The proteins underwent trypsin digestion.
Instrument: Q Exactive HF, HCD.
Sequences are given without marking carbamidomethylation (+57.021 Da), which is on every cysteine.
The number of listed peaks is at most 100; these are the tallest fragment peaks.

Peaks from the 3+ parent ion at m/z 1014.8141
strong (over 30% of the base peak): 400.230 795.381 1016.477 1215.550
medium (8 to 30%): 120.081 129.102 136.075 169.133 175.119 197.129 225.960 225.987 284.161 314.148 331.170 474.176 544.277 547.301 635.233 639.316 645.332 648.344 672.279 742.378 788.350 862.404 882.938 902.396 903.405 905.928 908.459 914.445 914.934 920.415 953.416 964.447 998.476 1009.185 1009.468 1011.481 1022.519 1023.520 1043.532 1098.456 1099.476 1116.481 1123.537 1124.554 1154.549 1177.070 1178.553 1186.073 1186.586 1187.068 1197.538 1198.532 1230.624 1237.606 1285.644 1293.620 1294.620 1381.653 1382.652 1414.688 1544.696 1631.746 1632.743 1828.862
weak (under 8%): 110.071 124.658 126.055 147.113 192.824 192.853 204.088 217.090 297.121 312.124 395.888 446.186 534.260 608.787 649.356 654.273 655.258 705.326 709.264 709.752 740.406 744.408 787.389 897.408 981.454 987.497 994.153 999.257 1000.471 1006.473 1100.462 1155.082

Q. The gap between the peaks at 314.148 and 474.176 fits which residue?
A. Spacing 160.028 -> cysteine (C) with carbamidomethylation, residue mass 160.031.

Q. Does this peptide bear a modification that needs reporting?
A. Yes. Reportable: oxidation on M22.

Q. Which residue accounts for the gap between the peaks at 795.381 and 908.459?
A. The match is leucine or isoleucine (L/I): gap 113.078, residue mass 113.084.

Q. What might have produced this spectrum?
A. {"ANQCPTPPSYVPVSYSGNTNIM(ox)TFPQR": 0.90}

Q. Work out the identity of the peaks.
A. y1 at 175.12; y3 at 400.23; y4 at 547.30; y5 at 648.34; y6 at 795.38; y7 at 908.46; y8 at 1022.52; y9 at 1123.54; y10 at 1237.61; y11 at 1294.62; y12 at 1381.65; y13 at 1544.70; y14 at 1631.75; y16++ at 914.45; y21++ at 1186.07; b3 at 314.15; b4 at 474.18; b6 at 672.28; b9 at 953.42; b10 at 1116.48; b11 at 1215.55; y11-CH4SO at 1230.62; y16-NH3++ at 905.93; y21-H2O++ at 1177.07; b3-NH3 at 297.12; b6-H2O at 654.27; b6-NH3 at 655.26; b10-H2O at 1098.46; b11-H2O at 1197.54; b11-NH3 at 1198.53; int VP-CO at 169.13; int VP at 197.13; int PVS at 284.16; int PVSYS at 534.26; int PPSYV at 544.28; imm(F) at 120.08; imm(Y) at 136.08; y8 iso1 at 1023.52; y12 iso1 at 1382.65; y14 iso1 at 1632.74

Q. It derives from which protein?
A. UDP-glucuronosyltransferase (SMAX5B_006736, A0A2U9CAT2), residues 182 to 208; number of other genes with the same peptide: 1.